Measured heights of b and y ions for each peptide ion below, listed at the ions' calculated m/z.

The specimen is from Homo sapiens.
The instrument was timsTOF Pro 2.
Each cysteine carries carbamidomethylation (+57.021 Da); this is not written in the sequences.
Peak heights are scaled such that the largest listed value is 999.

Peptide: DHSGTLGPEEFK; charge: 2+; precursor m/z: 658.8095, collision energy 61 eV
pico 253.0931 intens. 999 <b_2>
pico 294.1812 intens. 443 <y_2>
pico 340.1252 intens. 212 <b_3>
pico 397.1466 intens. 107 <b_4>
pico 423.2238 intens. 88 <y_3>
pico 498.1943 intens. 136 <b_5>
pico 611.2784 intens. 124 <b_6>
pico 649.3192 intens. 154 <y_5>
pico 668.2998 intens. 258 <b_7>
pico 706.3406 intens. 739 <y_6>
pico 819.4247 intens. 244 <y_7>
pico 894.3952 intens. 136 <b_9>
pico 920.4724 intens. 144 <y_8>
pico 977.4938 intens. 253 <y_9>
pico 1023.4378 intens. 85 <b_10>
pico 1064.5259 intens. 168 <y_10>
pico 1170.5062 intens. 24 <b_11>

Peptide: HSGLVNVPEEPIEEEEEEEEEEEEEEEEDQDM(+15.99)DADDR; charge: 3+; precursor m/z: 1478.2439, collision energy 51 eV
pico 175.1190 intens. 339 <y_1>
pico 290.1459 intens. 264 <y_2>
pico 405.1729 intens. 305 <y_3>
pico 467.2431 intens. 339 <b_9 2+>
pico 476.2100 intens. 264 <y_4>
pico 494.2722 intens. 264 <b_5>
pico 591.2369 intens. 537 <y_5>
pico 608.3151 intens. 376 <b_6>
pico 707.3835 intens. 999 <b_7>
pico 738.2723 intens. 41 <y_6>
pico 853.2993 intens. 45 <y_7>
pico 933.4789 intens. 248 <b_9>
pico 981.3578 intens. 206 <y_8>
pico 1062.5215 intens. 330 <b_10>
pico 1088.4818 intens. 157 <b_19 2+>
pico 1096.3848 intens. 198 <y_9>
pico 1159.5742 intens. 194 <b_11>
pico 1217.5244 intens. 206 <b_21 2+>
pico 1225.4274 intens. 45 <y_10>
pico 1258.4303 intens. 91 <y_20 2+>
pico 1272.6583 intens. 83 <b_12>
pico 1354.4700 intens. 157 <y_11>
pico 1401.7009 intens. 248 <b_13>
pico 1483.5126 intens. 198 <y_12>
pico 1530.7434 intens. 41 <b_14>
pico 1540.1310 intens. 268 <b_26 2+>
pico 1612.5552 intens. 41 <y_13>
pico 1659.7860 intens. 277 <b_15>
pico 1686.1052 intens. 107 <y_27 2+>
pico 1741.5978 intens. 124 <y_14>
pico 1788.8286 intens. 124 <b_16>
pico 1863.6742 intens. 190 <y_30 2+>
pico 1870.6403 intens. 128 <y_15>
pico 1917.8712 intens. 95 <b_17>
pico 1999.6829 intens. 120 <y_16>

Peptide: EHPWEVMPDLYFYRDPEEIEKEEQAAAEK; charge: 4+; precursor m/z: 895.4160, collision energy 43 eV
pico 147.1128 intens. 814 <y_1>
pico 174.0999 intens. 99 <y_3 2+>
pico 267.1088 intens. 999 <b_2>
pico 276.1554 intens. 106 <y_2>
pico 347.1925 intens. 140 <y_3>
pico 364.1616 intens. 118 <b_3>
pico 418.2296 intens. 194 <y_4>
pico 438.2089 intens. 95 <y_8 2+>
pico 455.1998 intens. 80 <b_7 2+>
pico 489.2668 intens. 116 <y_5>
pico 550.2408 intens. 106 <b_4>
pico 617.3253 intens. 88 <y_6>
pico 679.2834 intens. 128 <b_5>
pico 746.3679 intens. 128 <y_7>
pico 778.3519 intens. 113 <b_6>
pico 800.8887 intens. 75 <y_14 2+>
pico 858.4022 intens. 71 <y_15 2+>
pico 875.4105 intens. 116 <y_8>
pico 909.3923 intens. 78 <b_7>
pico 932.4298 intens. 64 <b_14 2+>
pico 1003.5055 intens. 57 <y_9>
pico 1038.4696 intens. 16 <b_16 2+>
pico 1091.5186 intens. 16 <y_18 2+>
pico 1121.4720 intens. 31 <b_9>
pico 1132.5481 intens. 66 <y_10>
pico 1229.5923 intens. 85 <y_20 2+>
pico 1234.5562 intens. 78 <b_10>
pico 1335.6321 intens. 95 <y_22 2+>
pico 1374.6747 intens. 16 <y_12>
pico 1397.6195 intens. 88 <b_11>
pico 1503.7173 intens. 19 <y_13>
pico 1600.7700 intens. 90 <y_14>
pico 1616.7321 intens. 17 <b_26 2+>
pico 1656.7739 intens. 35 <y_27 2+>
pico 1715.7970 intens. 85 <y_15>
pico 1716.7719 intens. 78 <b_28 2+>
pico 1871.8981 intens. 101 <y_16>
pico 1978.8793 intens. 54 <b_15>

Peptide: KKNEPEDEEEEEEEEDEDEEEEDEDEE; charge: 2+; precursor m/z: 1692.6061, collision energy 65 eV
pico 500.2827 intens. 558 <b_4>
pico 726.3781 intens. 627 <b_6>
pico 765.2421 intens. 500 <y_6>
pico 841.4050 intens. 221 <b_7>
pico 894.2847 intens. 593 <y_7>
pico 970.4476 intens. 999 <b_8>
pico 1099.4902 intens. 523 <b_9>
pico 1152.3699 intens. 720 <y_9>
pico 1228.5328 intens. 325 <b_10>
pico 1357.5754 intens. 395 <b_11>
pico 1486.6180 intens. 105 <b_12>
pico 1615.6605 intens. 105 <b_13>
pico 1640.5089 intens. 302 <y_13>
pico 1744.7031 intens. 372 <b_14>
pico 1873.7457 intens. 209 <b_15>
pico 1898.5941 intens. 511 <y_15>
pico 1988.7727 intens. 360 <b_16>

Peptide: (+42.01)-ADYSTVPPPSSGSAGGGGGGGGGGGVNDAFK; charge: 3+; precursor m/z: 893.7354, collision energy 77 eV
pico 229.0819 intens. 999 <b_2>
pico 294.1812 intens. 953 <y_2>
pico 365.2183 intens. 337 <y_3>
pico 392.1452 intens. 918 <b_3>
pico 479.1772 intens. 511 <b_4>
pico 594.2882 intens. 105 <y_5>
pico 864.4210 intens. 290 <y_9>
pico 921.4424 intens. 534 <y_10>
pico 952.4301 intens. 859 <y_24 2+>
pico 978.4639 intens. 290 <y_11>
pico 1000.9565 intens. 593 <y_25 2+>
pico 1035.4854 intens. 511 <y_12>
pico 1092.5068 intens. 569 <y_13>
pico 1149.5283 intens. 813 <y_14>
pico 1206.5498 intens. 372 <y_15>
pico 1263.5713 intens. 302 <y_16>
pico 1320.5928 intens. 302 <y_17>
pico 1391.6299 intens. 500 <y_18>
pico 1478.6619 intens. 244 <y_19>
pico 1535.6833 intens. 418 <y_20>

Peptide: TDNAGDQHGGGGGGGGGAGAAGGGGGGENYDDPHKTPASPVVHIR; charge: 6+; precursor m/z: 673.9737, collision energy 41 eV
pico 175.1190 intens. 999 <y_1>
pico 213.1346 intens. 500 <y_3 2+>
pico 217.0819 intens. 739 <b_2>
pico 288.2030 intens. 474 <y_2>
pico 331.1248 intens. 409 <b_3>
pico 402.1619 intens. 441 <b_4>
pico 420.1675 intens. 370 <b_8 2+>
pico 477.1890 intens. 370 <b_10 2+>
pico 524.3303 intens. 383 <y_4>
pico 534.2105 intens. 331 <b_12 2+>
pico 591.2319 intens. 422 <b_14 2+>
pico 623.3987 intens. 441 <y_5>
pico 702.2689 intens. 428 <b_7>
pico 720.4515 intens. 558 <y_6>
pico 807.4835 intens. 584 <y_7>
pico 896.3493 intens. 285 <b_9>
pico 975.5734 intens. 318 <y_9>
pico 1076.6211 intens. 337 <y_10>
pico 1204.7161 intens. 246 <y_11>

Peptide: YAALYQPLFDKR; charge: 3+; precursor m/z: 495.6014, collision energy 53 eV
pico 175.1190 intens. 390 <y_1>
pico 235.1077 intens. 819 <b_2>
pico 303.2139 intens. 999 <y_2>
pico 306.1448 intens. 694 <b_3>
pico 388.2267 intens. 260 <y_6 2+>
pico 418.2408 intens. 361 <y_3>
pico 419.2289 intens. 339 <b_4>
pico 565.3093 intens. 209 <y_4>
pico 661.3668 intens. 344 <y_11 2+>
pico 678.3933 intens. 51 <y_5>
pico 775.4461 intens. 869 <y_6>
pico 903.5047 intens. 265 <y_7>
pico 1066.5680 intens. 215 <y_8>
pico 1250.6892 intens. 277 <y_10>

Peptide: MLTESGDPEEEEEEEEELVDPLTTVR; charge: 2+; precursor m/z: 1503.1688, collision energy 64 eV
pico 175.1190 intens. 529 <y_1>
pico 245.1318 intens. 118 <b_2>
pico 274.1874 intens. 134 <y_2>
pico 346.1795 intens. 130 <b_3>
pico 375.2350 intens. 209 <y_3>
pico 475.2221 intens. 137 <b_4>
pico 476.2827 intens. 352 <y_4>
pico 562.2542 intens. 93 <b_5>
pico 589.3668 intens. 90 <y_5>
pico 619.2756 intens. 86 <b_6>
pico 686.4196 intens. 999 <y_6>
pico 734.3026 intens. 95 <b_7>
pico 801.4465 intens. 331 <y_7>
pico 831.3553 intens. 46 <b_8>
pico 900.5149 intens. 297 <y_8>
pico 960.3979 intens. 42 <b_9>
pico 1013.5990 intens. 169 <y_9>
pico 1089.4404 intens. 142 <b_10>
pico 1142.6416 intens. 148 <y_10>
pico 1218.4830 intens. 97 <b_11>
pico 1271.6842 intens. 91 <y_11>
pico 1347.5256 intens. 35 <b_12>
pico 1400.7268 intens. 188 <y_12>
pico 1476.5682 intens. 47 <b_13>
pico 1529.7693 intens. 295 <y_13>
pico 1605.6108 intens. 16 <b_14>
pico 1658.8119 intens. 206 <y_14>
pico 1734.6534 intens. 32 <b_15>
pico 1787.8545 intens. 84 <y_15>
pico 1863.6960 intens. 74 <b_16>
pico 1916.8971 intens. 62 <y_16>

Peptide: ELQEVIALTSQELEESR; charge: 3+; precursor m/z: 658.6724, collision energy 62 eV
pico 262.1510 intens. 812 <y_2>
pico 371.1925 intens. 774 <b_3>
pico 391.1936 intens. 524 <y_3>
pico 520.2361 intens. 674 <y_4>
pico 599.3035 intens. 575 <b_5>
pico 633.3203 intens. 999 <y_5>
pico 712.3876 intens. 724 <b_6>
pico 762.3628 intens. 687 <y_6>
pico 783.4247 intens. 787 <b_7>
pico 977.4534 intens. 899 <y_8>
pico 1262.6223 intens. 250 <y_11>